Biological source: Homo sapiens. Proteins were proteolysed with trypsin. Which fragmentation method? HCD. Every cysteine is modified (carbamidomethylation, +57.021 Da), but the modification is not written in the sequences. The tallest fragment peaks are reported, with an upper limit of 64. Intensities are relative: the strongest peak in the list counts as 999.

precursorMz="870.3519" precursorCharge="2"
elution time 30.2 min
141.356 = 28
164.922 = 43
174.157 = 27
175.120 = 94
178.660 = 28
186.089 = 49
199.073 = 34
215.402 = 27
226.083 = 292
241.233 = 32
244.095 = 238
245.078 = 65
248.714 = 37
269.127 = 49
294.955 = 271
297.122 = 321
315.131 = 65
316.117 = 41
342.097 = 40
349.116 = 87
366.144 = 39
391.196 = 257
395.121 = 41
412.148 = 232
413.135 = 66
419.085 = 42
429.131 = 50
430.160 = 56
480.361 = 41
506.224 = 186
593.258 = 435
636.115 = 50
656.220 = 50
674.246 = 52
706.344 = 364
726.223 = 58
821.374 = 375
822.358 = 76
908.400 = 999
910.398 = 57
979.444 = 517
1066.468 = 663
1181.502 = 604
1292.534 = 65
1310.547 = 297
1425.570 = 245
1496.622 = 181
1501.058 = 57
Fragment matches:
175.120	y1
186.089	NA internal
226.083	b2-H2O
244.095	b2
245.078	DE internal
297.122	b3-H2O
315.131	b3
316.117	ADE internal
391.196	y3
412.148	b4-H2O
413.135	b4-NH3
430.160	b4
506.224	y4
593.258	y5
656.220	b6-H2O
706.344	y6
821.374	y7
908.400	y8
979.444	y9
1066.468	y10
1181.502	y11
1292.534	y12-H2O
1310.547	y12
1425.570	y13
1496.622	y14
Peptide candidates:
  ENADEDSASDLSDSER, probability 99%
Elemental formula: C65H102N20O36 | Error: +7.3 ppm | Matched intensity: 84% | Cleavages seen: 13 of 15 | Organism: Homo sapiens